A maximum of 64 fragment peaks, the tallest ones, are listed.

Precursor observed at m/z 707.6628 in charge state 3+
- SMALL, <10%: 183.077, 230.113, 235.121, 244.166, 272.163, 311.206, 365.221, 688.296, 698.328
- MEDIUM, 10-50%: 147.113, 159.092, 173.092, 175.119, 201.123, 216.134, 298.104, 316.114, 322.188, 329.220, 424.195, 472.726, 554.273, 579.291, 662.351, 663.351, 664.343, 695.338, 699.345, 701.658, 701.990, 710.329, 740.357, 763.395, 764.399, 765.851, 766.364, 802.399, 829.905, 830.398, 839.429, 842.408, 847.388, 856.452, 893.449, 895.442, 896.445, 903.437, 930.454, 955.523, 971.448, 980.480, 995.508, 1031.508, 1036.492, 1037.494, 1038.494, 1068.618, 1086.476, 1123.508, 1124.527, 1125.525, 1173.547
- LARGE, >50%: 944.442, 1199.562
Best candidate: EADFKDLETQPHMQEFR
Certainty: very high
Modified residues: none; Share of listed intensity explained: 36%; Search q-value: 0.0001; Taxon: Homo sapiens; Neutral mass: 2119.967 Da
Fragment matches:
m/z 173.092: a2
m/z 175.119: y1
m/z 183.077: b2-H2O
m/z 298.104: b3-H2O
m/z 316.114: b3
m/z 322.188: y2
m/z 424.195: y6++
m/z 472.726: y7++
m/z 579.291: y4
m/z 688.296: b6-H2O
m/z 701.658: prec-H2O+++
m/z 701.990: prec-NH3+++
m/z 710.329: y5
m/z 765.851: y12++
m/z 829.905: y13++
m/z 847.388: y6
m/z 903.437: y14++
m/z 944.442: y7
m/z 1173.547: y9

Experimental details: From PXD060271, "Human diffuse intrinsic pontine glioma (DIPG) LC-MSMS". Sample organism: Homo sapiens. Recorded for this sample: material: cells; extract: anti-Flag immunoprecipitation. Digestion was done with trypsin. The instrument in this experiment was Q Exactive HF; ions were fragmented by HCD.